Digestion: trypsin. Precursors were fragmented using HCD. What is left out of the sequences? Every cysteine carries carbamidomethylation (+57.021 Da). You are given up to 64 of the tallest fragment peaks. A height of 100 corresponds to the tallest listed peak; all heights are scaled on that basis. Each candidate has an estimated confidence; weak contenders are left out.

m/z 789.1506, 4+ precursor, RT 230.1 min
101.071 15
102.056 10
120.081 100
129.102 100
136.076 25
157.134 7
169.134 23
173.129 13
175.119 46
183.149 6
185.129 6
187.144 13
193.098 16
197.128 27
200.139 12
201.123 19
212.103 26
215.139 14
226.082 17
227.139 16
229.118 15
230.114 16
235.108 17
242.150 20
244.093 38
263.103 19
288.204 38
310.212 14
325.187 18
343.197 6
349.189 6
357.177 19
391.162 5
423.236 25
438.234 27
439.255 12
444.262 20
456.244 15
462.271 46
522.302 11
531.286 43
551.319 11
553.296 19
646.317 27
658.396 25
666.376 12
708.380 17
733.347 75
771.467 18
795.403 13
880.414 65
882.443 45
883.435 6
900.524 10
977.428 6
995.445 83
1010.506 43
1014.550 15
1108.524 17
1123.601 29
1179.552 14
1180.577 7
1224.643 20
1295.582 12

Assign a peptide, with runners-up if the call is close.
GYKIPVIENLGATLDQFDAIDFSDNEIR
How sure: firm
Also possible: none found

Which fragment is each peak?
- y1, 175.119
- y2, 288.204
- y4, 531.286
- y5, 646.317
- y6, 733.347
- y7, 880.414
- y8, 995.445
- y9, 1108.524
- y10, 1179.552
- b3, 349.189
- b4, 462.271
- b6, 658.396
- b7, 771.467
- b8, 900.524
- b9, 1014.550
- y8-H2O, 977.428
- b4-H2O, 444.262
- a2, 193.098
- internal AI-CO, 157.134
- internal PV-CO, 169.134
- internal AI, 185.129
- internal TL-CO, 187.144
- internal PV, 197.128
- internal LD-CO, 201.123
- internal GAT-H2O, 212.103
- internal TL, 215.139
- internal EN-H2O, 226.082
- internal LD, 229.118
- internal GAT, 230.114
- internal FS, 235.108
- internal LGA, 242.150
- internal EN, 244.093
- internal FD, 263.103
- internal IPV, 310.212
- internal LGAT, 343.197
- internal IEN, 357.177
- internal DQF, 391.162
- internal PVIE, 439.255
- internal VIEN, 456.244
- internal PVIEN, 553.296
- Q immonium, 101.071
- E immonium, 102.056
- F immonium, 120.081
- Y immonium, 136.076

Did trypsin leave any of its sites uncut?
It contains 1, located after K3.

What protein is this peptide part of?
U2 small nuclear ribonucleoprotein A' (SNRPA1, P09661), residues 28 to 55.